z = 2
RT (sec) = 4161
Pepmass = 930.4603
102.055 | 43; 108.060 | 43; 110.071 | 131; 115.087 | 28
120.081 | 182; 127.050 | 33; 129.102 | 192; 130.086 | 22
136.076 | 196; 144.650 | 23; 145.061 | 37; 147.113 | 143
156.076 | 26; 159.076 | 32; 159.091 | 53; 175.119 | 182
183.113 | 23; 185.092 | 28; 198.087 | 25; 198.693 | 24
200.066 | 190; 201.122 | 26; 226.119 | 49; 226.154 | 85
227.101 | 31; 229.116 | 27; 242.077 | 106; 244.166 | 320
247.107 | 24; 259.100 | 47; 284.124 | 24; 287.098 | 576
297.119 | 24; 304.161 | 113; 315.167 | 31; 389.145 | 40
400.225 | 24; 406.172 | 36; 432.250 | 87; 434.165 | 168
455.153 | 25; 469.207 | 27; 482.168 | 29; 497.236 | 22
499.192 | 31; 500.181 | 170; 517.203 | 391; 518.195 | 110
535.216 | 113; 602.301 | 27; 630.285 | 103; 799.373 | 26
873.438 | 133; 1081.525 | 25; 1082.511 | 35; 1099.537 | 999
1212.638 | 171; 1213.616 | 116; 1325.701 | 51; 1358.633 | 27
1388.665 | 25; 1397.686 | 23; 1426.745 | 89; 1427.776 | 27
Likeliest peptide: [+57.0215]-DNFTLIPEGVNGIEER, more likely than not
Observed mass: 1858.906 Da
What each peak is: 175.119 (y1+), 304.161 (y2+), 873.438 (y8+), 1099.537 (y10+), 1212.638 (y11+), 1325.701 (y12+), 1426.745 (y13+), 287.098 (b2+), 434.165 (b3+), 535.216 (b4+), 1081.525 (y10-H2O+), 1082.511 (y10-NH3+), 517.203 (b4-H2O+), 518.195 (b4-NH3+), 630.285 (b5-H2O+), 145.061 (a1+), 259.100 (a2+), 406.172 (a3+), 227.101 (int PE), 284.124 (int PEG), 497.236 (int PEGVN), 102.055 (imm(E)), 120.081 (imm(F))

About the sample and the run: The specimen is from Mus musculus. The study asks which hippocampal proteins change during kainate-induced epileptogenesis in mice, and how two putative antiepileptogenic drugs (PSD95BP and the iNOS inhibitor 1400W) modify these changes. Mice received kainic acid or water (control), then PSD95BP, 1400W or vehicle, with n=4 per group. Hippocampi were collected 7 days after status epilepticus for label-free proteomics. Experimental condition: strain: C57BL/6J; material: hippocampus; time: 7 days after status epilepticus induction. Proteolysis: trypsin. Recorded on Q Exactive.